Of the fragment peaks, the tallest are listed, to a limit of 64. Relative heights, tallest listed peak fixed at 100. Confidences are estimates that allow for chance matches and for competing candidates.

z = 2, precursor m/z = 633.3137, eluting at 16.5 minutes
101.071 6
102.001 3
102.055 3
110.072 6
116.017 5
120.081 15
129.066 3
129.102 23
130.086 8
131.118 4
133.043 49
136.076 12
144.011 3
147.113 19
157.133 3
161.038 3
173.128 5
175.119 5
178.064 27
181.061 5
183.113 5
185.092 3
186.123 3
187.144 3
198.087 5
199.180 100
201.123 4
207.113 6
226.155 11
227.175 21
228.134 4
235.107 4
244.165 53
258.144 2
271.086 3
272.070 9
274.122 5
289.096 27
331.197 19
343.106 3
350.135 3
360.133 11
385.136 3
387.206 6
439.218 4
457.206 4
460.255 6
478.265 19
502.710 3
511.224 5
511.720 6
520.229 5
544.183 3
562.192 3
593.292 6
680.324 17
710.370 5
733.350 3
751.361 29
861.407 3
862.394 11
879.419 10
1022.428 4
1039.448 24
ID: LIC[Carbamidomethyl]QASDFSPK [99%]
Mods: carbamidomethylation on C3
Monoisotopic mass: 1264.6122 Da
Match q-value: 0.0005
Measured neutral mass: 1264.613 Da
Residues the ladder does not order: none
Assignments: 101.071 = imm(Q), 120.081 = imm(F), 129.102 = y1-H2O, 130.086 = y1-NH3, 133.043 = imm(C(cam)), 147.113 = y1, 185.092 = internal SP, 199.180 = a2, 207.113 = internal FS-CO, 226.155 = y2-H2O, 227.175 = b2, 235.107 = internal FS, 244.165 = y2, 274.122 = internal IC[Carbamidomethyl], 289.096 = internal C[Carbamidomethyl]Q, 331.197 = y3, 350.135 = internal SDF, 360.133 = internal C[Carbamidomethyl]QA, 387.206 = b3, 460.255 = y4-H2O, 478.265 = y4, 511.224 = y9-H2O^2+, 511.720 = y9-NH3^2+, 520.229 = y9^2+, 593.292 = y5, 680.324 = y6, 733.350 = y7-H2O, 751.361 = y7, 861.407 = y8-H2O, 862.394 = y8-NH3, 879.419 = y8, 1022.428 = y9-NH3, 1039.448 = y9

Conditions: Digestion: trypsin. These are HCD spectra acquired on Q Exactive.